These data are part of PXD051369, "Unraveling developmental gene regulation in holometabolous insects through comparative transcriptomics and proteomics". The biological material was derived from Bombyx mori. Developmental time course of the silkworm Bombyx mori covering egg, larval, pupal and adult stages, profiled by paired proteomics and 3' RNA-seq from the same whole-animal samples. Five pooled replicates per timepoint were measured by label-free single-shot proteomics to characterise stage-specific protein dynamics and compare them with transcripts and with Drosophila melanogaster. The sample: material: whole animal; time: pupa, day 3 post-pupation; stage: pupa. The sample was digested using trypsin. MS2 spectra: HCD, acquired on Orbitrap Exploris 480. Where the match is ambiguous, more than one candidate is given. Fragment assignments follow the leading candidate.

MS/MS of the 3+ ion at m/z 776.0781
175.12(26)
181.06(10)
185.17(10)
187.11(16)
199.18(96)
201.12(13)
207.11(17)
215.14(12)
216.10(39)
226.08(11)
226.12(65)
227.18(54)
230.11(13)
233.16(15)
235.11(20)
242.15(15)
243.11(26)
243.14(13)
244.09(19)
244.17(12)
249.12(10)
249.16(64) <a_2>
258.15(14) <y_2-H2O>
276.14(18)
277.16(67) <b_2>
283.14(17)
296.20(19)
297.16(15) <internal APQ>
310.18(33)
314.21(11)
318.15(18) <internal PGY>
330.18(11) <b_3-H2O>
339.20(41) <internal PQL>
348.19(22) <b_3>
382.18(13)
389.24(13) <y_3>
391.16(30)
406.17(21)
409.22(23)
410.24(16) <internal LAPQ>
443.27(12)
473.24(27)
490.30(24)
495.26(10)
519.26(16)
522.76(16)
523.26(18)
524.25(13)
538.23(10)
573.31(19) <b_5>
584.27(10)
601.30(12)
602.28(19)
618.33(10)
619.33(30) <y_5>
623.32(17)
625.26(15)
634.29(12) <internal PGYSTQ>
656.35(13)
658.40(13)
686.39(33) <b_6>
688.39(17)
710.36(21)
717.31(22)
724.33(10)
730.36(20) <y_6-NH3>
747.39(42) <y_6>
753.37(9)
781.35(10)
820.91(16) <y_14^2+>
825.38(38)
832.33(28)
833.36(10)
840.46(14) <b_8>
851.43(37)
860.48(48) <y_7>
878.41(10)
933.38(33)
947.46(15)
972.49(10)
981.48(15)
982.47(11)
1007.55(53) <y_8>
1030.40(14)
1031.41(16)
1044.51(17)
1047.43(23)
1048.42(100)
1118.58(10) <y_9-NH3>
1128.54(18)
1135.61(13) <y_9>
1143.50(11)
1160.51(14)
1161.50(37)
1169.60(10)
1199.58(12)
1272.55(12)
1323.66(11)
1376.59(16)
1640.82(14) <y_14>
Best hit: YLAPQLPGYSTQFLQETLEK - fairly confident
PTMs: none | Chemical formula: C108H164N24O33 | Monoisotopic mass: 2325.1893 Da | Share of listed intensity explained: 28% | Cleavages seen: 11 of 19 | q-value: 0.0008 | Protein match: Mitochondrial enolase superfamily member 1 (A0A8R1WM62) | Protein positions: 409-428 | Taxon: Bombyx mori | Order taken from the database: Y1-L2, P4-Q5, P7-G8, Y9-T11, E16-T17, L18-K20